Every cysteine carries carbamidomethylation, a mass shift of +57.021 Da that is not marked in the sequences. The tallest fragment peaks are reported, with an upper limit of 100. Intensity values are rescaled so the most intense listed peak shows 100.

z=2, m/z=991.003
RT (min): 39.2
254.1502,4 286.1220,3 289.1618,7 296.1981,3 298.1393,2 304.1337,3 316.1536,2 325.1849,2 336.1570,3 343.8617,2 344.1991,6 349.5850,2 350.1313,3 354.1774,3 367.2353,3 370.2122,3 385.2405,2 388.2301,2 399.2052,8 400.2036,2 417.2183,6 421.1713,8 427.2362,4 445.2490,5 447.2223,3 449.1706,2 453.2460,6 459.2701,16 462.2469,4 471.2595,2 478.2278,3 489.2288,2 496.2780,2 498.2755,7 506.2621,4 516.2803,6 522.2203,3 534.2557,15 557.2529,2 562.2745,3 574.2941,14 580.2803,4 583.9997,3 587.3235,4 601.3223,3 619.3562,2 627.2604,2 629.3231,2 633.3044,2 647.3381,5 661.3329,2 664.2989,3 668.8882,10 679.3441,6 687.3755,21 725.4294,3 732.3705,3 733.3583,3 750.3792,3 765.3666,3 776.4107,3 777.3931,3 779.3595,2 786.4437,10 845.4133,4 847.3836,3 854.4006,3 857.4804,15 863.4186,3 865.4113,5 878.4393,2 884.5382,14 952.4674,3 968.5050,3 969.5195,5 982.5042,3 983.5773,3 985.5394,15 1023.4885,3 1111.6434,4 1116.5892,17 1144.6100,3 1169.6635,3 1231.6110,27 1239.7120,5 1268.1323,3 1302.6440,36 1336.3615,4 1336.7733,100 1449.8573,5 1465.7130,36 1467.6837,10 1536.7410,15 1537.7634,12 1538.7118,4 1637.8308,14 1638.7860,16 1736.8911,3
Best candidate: MLVTAYADMQAVIDAVNR [90%]
Molecular formula: C85H141N23O27S2
Matched intensity: 44%
Cleavages seen: 15 of 17
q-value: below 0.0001
Observed mass: 1979.991 Da
Residues the ladder does not order: M1-L2, N17-R18
Explained peaks:
- y2+, 289.1618
- TAY internal, 336.1570
- b3+, 344.1991
- YAD internal, 350.1313
- y3+, 388.2301
- AYAD internal, 421.1713
- b4-H2O+, 427.2362
- b4+, 445.2490
- y4+, 459.2701
- b5-H2O+, 498.2755
- b5+, 516.2803
- y5+, 574.2941
- b6-H2O+, 661.3329
- b6+, 679.3441
- y6+, 687.3755
- b7-H2O+, 732.3705
- y13++, 733.3583
- b7+, 750.3792
- y7+, 786.4437
- y8+, 857.4804
- b8+, 865.4113
- y9-NH3+, 968.5050
- y9+, 985.5394
- y10+, 1116.5892
- y11+, 1231.6110
- y12+, 1302.6440
- y13+, 1465.7130
- y14+, 1536.7410
- y16+, 1736.8911

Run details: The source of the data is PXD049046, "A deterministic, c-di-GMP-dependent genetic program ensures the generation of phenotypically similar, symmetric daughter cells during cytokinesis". organism=Myxococcus xanthus. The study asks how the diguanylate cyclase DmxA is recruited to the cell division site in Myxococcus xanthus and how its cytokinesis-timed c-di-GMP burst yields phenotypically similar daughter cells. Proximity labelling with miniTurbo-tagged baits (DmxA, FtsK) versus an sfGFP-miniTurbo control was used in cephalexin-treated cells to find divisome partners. Recorded for this sample: material: cells; treatment: biotin 100 µM and cephalexin 35 µg/ml; time: 4 h; medium: 1% CTT liquid medium; extract: streptavidin enrichment of biotinylated proteins, on-bead tryptic digest. Digestion protease: trypsin. Spectra were acquired by HCD fragmentation; the instrument was Orbitrap Exploris 480.